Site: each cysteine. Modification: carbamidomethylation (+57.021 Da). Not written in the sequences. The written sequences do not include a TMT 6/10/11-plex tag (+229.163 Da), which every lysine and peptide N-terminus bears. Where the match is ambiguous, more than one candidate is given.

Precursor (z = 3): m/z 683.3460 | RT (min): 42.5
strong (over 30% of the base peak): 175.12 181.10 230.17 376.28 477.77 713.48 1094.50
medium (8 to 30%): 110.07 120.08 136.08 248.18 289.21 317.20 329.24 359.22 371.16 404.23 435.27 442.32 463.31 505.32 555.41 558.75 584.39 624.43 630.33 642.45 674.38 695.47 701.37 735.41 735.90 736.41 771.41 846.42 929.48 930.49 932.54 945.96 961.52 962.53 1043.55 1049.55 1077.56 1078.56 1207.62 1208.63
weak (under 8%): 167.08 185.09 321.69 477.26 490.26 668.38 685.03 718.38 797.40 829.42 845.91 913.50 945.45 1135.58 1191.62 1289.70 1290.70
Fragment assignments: -
Rank 1: unassigned

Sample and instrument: Taxonomy: Rattus norvegicus. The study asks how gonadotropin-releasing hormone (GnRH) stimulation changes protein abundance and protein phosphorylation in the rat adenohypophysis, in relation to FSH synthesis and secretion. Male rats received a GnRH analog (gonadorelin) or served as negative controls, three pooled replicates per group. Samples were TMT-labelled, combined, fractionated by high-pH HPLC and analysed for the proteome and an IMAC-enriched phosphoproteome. Recorded for this sample: material: adenohypophysis; multiplexed conditions: negative control and GnRH (gonadorelin) treated. The sample was digested using trypsin. The instrument was Q Exactive HF, and the fragmentation method was HCD.